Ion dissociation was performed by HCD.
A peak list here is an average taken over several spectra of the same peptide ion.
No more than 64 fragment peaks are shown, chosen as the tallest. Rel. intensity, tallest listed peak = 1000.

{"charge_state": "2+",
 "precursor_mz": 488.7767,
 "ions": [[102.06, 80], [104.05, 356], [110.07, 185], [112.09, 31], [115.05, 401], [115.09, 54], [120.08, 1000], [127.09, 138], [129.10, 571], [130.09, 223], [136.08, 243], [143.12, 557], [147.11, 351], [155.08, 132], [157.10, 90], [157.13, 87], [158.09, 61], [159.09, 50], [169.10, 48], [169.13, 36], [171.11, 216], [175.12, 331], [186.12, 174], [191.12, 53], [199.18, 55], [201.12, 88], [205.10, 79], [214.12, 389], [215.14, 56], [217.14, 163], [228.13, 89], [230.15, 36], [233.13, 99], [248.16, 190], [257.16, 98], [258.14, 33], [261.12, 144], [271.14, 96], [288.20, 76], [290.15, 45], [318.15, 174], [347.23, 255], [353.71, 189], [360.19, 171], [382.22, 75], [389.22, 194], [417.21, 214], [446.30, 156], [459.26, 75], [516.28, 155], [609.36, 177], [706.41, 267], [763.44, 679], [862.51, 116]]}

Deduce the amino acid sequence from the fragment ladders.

Precursor m/z 488.7767 at 2+ works out to 975.539 Da neutral mass.

y fragments, read from the C-terminus, starting with one water and one proton (19.018):
y1 147.11: +128.09 = K
y2 248.16: +101.05 = T
y3 347.23: +99.07 = V
y4 446.30: +99.07 = V
y5 609.36: +163.06 = Y
y6 706.41: +97.05 = P
y7 763.44: +57.03 = G
y8 862.51: +99.07 = V
From the end of the y ladder to the whole peptide (MH+): 114.04 = perhaps N, or G + G

b series, N-terminal residue first, counted from a proton (1.007):
b ion 115.05: +114.04 = perhaps N, or G + G
b ion 214.12: +99.07 = V
b ion 271.14: +57.02 = G

What the steps support is {114.04}VGPYVVTK; they leave the rest open.

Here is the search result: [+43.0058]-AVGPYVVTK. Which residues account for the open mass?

Gap 114.04 -> [+43.0058]-A (114.043)
Peptide mass: 975.539 Da (calculated).

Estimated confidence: 99%
Assignments: 147.11 -> y1+, 248.16 -> y2+, 347.23 -> y3+, 446.30 -> y4+, 609.36 -> y5+, 706.41 -> y6+, 353.71 -> y6++, 763.44 -> y7+, 382.22 -> y7++, 862.51 -> y8+, 115.05 -> b1+, 214.12 -> b2+, 271.14 -> b3+, 129.10 -> y1-H2O+, 130.09 -> y1-NH3+, 230.15 -> y2-H2O+, 215.14 -> y4-NH3++, 186.12 -> a2+, 127.09 -> GP-CO internal, 155.08 -> GP internal, 157.10 -> VG internal, 201.12 -> VT internal, 233.13 -> PY-CO internal, 261.12 -> PY internal, 318.15 -> GPY internal, 360.19 -> PYV internal, 417.21 -> VGPY internal, 459.26 -> PYVV internal, 136.08 -> imm Y